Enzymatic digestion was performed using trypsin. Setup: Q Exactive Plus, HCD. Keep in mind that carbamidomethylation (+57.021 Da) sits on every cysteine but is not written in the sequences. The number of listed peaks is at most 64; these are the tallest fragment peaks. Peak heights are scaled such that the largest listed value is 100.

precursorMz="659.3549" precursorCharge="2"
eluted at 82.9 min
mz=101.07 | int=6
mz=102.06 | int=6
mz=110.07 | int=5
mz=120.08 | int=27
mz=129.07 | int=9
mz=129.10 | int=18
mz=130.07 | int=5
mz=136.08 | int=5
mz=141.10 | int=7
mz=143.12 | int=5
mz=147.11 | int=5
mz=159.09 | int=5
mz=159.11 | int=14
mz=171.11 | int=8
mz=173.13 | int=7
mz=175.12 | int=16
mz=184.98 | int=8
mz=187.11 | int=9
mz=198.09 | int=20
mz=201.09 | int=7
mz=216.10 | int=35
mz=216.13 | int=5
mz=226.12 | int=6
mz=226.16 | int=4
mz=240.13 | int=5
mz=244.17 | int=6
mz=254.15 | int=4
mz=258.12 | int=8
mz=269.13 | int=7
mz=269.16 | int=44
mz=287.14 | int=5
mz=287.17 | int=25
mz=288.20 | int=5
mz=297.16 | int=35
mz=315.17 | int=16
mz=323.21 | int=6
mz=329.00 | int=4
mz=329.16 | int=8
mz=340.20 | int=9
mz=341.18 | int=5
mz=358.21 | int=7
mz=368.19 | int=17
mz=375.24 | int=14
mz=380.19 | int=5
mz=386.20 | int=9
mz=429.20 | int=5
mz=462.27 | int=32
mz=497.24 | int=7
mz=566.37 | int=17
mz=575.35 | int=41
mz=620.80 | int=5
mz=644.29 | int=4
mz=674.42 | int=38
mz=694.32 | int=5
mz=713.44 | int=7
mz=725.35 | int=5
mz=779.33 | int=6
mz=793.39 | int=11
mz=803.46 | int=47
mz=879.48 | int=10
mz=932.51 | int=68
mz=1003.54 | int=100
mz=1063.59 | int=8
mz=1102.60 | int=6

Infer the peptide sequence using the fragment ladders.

With m/z 659.3549 and charge 2+, the precursor has a neutral mass of 1316.695 Da.

y ladder, read from the C-terminal end, beginning with water plus a proton (19.018):
y1 175.12: +156.10 = R
y2 288.20: +113.08 = L/I
y3 375.24: +87.04 = S
y4 462.27: +87.03 = S
y5 575.35: +113.08 = L/I
y6 674.42: +99.07 = V
y7 803.46: +129.04 = E
y8 932.51: +129.05 = E
y9 1003.54: +71.03 = A
y10 1102.60: +99.06 = V
MH+ exceeds the last y ion by 215.10, corresponding to a gap that fits N + T, or Q + S (order open)

Take a proton (1.007) as the start and read the b series from the N-terminus:
b(n) 129.07: +128.06 = a gap that fits Q, or A + G (order open)
b(n) 216.10: +87.03 = S
b(n) 315.17: +99.07 = V
b(n) 386.20: +71.03 = A
b(n) 644.29: +258.09 = a mass that would fit E + E

These singly charged ions give only part of the sequence: [gap 128.06]SVAEEVLSSLR. Mass does not tell L from I, so L stands for either.

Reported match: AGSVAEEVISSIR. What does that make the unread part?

- AG: calculated 128.059, observed 128.06
Total: 1316.694 Da calculated, 1316.695 Da from the precursor.

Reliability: 0.99
Fragment annotation:
- a2, 101.07
- imm E, 102.06
- b2, 129.07
- internal VA-28, 143.12
- internal SV-28, 159.11
- internal VA, 171.11
- y1, 175.12
- internal SV, 187.11
- b3-18, 198.09
- internal AE, 201.09
- b3, 216.10
- a4, 287.17
- y2, 288.20
- b4-18, 297.16
- b4, 315.17
- y3-17, 358.21
- b5-18, 368.19
- y3, 375.24
- b5, 386.20
- internal VAEE, 429.20
- y4, 462.27
- b6-18, 497.24
- y5, 575.35
- b7, 644.29
- y6, 674.42
- b8-18, 725.35
- y7, 803.46
- y8, 932.51
- y9, 1003.54
- y10, 1102.60